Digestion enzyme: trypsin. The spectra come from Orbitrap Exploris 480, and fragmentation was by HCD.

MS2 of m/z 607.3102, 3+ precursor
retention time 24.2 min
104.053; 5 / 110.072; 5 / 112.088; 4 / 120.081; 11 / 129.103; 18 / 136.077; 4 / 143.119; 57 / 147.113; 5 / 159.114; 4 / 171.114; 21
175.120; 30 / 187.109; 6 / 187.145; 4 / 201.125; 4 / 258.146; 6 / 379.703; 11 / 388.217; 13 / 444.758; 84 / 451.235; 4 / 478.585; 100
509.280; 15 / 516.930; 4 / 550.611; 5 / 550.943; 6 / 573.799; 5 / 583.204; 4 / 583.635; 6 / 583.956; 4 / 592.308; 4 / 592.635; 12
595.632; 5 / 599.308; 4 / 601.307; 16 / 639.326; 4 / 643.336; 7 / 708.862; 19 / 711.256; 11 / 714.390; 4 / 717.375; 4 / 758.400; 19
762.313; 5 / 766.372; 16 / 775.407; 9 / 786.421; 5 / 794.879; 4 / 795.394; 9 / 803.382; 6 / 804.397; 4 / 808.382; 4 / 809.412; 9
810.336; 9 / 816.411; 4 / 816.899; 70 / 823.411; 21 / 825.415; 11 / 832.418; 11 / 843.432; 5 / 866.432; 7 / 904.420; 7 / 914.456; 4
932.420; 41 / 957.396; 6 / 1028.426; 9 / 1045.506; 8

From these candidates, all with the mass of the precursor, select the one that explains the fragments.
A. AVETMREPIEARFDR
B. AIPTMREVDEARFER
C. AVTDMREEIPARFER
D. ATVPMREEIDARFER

Candidate C. Match counts for b and y ions: 5 for A, 3 for B, 13 for C and 4 for D.

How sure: near certain, 99%
Peak assignments: 444.758 = y(7)^2; 816.899 = y(13)-NH3^2; 143.119 = a(2); 932.420 = b(8); 175.120 = y(1); 171.114 = b(2); 823.411 = b(14)^2; 758.400 = y(6)-NH3; 708.862 = y(11)-NH3^2; 601.307 = precursor-H2O^3; 766.372 = y(12)-NH3^2; 509.280 = y(8)^2; 388.217 = y(6)^2; 379.703 = y(6)-NH3^2; 120.081 = F immonium; 825.415 = y(13)^2; 1045.506 = b(9); 866.432 = y(14)-NH3^2; 904.420 = a(8); 643.336 = y(10)-NH3^2; 583.635 = y(14)^3; 803.382 = b(7); 550.943 = y(13)^3 13C; 550.611 = y(13)^3; 104.053 = M immonium; 573.799 = y(9)^2; 516.930 = y(12)^3; 201.125 = internal VT; 112.088 = R-NH3 immonium; 717.375 = y(11)^2; 451.235 = y(3); 816.411 = y(13)-H2O^2